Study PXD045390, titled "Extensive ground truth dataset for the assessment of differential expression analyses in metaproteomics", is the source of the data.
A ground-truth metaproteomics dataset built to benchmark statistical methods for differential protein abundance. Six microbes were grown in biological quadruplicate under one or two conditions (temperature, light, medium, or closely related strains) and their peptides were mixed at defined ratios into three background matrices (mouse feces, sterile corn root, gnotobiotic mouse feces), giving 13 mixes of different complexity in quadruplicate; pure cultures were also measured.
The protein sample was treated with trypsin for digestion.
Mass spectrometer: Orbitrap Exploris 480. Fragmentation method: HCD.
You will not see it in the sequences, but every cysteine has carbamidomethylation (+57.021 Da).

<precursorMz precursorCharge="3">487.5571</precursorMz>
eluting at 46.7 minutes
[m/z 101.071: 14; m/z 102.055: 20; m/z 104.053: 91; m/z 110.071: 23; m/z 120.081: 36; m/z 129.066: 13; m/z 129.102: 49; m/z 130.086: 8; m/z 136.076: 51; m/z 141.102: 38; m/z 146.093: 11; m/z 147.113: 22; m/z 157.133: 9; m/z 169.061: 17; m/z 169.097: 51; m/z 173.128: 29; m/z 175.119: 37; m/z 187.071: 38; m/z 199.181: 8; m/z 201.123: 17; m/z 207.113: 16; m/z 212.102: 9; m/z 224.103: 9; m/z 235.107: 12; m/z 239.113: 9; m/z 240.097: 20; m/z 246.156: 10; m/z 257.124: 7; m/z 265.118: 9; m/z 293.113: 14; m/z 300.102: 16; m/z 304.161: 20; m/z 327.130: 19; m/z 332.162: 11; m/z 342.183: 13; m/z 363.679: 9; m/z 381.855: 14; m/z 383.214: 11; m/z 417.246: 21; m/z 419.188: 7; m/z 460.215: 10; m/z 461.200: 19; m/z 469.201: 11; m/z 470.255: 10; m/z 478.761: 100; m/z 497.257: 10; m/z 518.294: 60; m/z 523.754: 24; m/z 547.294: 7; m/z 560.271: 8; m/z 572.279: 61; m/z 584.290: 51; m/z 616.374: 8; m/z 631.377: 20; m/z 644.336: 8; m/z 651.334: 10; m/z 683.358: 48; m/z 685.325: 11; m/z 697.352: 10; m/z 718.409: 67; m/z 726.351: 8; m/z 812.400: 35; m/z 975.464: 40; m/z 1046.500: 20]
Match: EGMPAYEVSNHAR
Chance of being right: 0.99
Other possibilities: -
Elemental formula: C61H93N19O21S | Precursor error: -1.3 ppm | Matched intensity: 54% | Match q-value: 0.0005
Ion assignments: {"a1": 102.06, "immonium M": 104.05, "immonium H": 110.07, "immonium Y": 136.08, "internal PA-CO": 141.10, "b2-H2O": 169.06, "internal PA": 169.10, "y1": 175.12, "b2": 187.07, "internal AY-CO": 207.11, "internal AY": 235.11, "y2": 246.16, "internal YE-CO": 265.12, "internal YE": 293.11, "b3-H2O": 300.10, "internal PAY": 332.16, "y6 2+": 342.18, "y10 3+": 381.86, "y3": 383.21, "internal PAYE": 461.20, "y4": 497.26, "y9 2+": 523.75, "internal PAYEV": 560.27, "y10 2+": 572.28, "y5": 584.29, "y6": 683.36, "y7": 812.40, "y8": 975.46, "y9": 1046.50}